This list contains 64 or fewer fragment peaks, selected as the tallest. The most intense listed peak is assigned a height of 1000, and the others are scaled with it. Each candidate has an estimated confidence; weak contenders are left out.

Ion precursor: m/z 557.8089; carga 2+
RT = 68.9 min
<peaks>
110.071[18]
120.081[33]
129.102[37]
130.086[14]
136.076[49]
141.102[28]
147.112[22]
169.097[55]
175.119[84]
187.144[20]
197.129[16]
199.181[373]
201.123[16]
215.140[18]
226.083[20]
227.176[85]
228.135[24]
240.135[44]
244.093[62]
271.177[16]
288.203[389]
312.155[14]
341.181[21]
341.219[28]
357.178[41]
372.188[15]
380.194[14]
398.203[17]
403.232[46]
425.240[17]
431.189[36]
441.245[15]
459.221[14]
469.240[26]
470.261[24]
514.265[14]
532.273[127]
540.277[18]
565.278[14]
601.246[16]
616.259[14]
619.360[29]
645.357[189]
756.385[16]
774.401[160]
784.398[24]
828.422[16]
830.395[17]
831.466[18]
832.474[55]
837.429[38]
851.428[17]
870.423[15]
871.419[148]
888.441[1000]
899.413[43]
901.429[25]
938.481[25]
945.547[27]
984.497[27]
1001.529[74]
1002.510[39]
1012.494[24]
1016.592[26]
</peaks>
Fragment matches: {"y1": 175.119, "y2": 288.203, "y3": 403.232, "y4": 532.273, "y5": 645.357, "y6": 774.401, "y7": 888.441, "y8": 1001.529, "b2": 227.176, "b3": 341.219, "b4": 470.261, "y2-17": 271.177, "y4-18": 514.265, "y6-18": 756.385, "y7-17": 871.419, "y8-17": 984.497, "a2": 199.181, "int NE-18": 226.083, "int IN": 228.135, "int NE": 244.093, "int INE": 357.178}
ID: LINEIEDIR [very high]
Modifications: none | Error: +0.2 ppm | Matched intensity: 74% | Bonds covered: 8 of 8 | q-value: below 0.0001 | Residues whose order the peaks leave open: none

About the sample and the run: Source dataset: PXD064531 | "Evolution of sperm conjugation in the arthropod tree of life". The sample: organism: Cuerna striata; material: spermatostyles (pooled from several males); extract: SDS-PAGE gel slice, in-gel tryptic digest; fraction: gel slice 2. Cleavage enzyme: trypsin. Instrument: Orbitrap Fusion Lumos.